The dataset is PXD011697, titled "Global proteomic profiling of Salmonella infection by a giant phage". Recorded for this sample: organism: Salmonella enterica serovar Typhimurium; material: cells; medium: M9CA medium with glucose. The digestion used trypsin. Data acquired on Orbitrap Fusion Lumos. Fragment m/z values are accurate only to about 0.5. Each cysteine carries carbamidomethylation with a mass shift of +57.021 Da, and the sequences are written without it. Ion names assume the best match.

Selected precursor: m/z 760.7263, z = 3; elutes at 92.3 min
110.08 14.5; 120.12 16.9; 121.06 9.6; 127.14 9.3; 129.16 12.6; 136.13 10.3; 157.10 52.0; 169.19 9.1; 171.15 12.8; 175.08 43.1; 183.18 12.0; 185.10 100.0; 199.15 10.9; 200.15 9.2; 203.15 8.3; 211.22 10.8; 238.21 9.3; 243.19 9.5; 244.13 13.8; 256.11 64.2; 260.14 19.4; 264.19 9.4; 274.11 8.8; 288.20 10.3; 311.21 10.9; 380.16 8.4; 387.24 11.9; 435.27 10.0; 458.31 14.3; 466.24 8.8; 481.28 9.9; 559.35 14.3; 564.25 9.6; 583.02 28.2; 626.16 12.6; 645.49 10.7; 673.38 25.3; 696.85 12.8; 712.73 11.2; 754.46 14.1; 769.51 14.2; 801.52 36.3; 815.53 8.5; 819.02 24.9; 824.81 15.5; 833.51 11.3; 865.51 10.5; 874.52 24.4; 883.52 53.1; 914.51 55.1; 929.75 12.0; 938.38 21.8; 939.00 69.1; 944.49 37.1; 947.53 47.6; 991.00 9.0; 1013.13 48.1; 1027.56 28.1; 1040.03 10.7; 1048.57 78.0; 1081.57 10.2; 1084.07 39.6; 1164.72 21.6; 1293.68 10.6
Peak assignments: Imm-H 110.08; a2 or y1-H2O 157.10; y1 175.08; b2 185.10; b3-H2O 238.21; b3 256.11; y2 288.20; b4 387.24; y4 458.31; y5 559.35; y10^2+ 583.02; y6 673.38; y12^2+ 696.85; y13^2+ 754.46; y7 801.52; y14^2+ 819.02; y15-H2O^2+ 874.52; y15^2+ 883.52; y8 914.51; y16^2+ 947.53; y17^2+ 1013.13; y9 1027.56; y18^2+ 1048.57; y19^2+ 1084.07; y10 1164.72; y11 1293.68
Potential peptides: {"IAAMQEEDVEHLLQNTGIIR": "99%"}
Mods: none | Chemical formula: C97H162N28O33S | Calculated monoisotopic mass: 2279.1580 Da | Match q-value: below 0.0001 | Neutral mass: 2279.157 Da | Residues the ladder does not order: G17-I18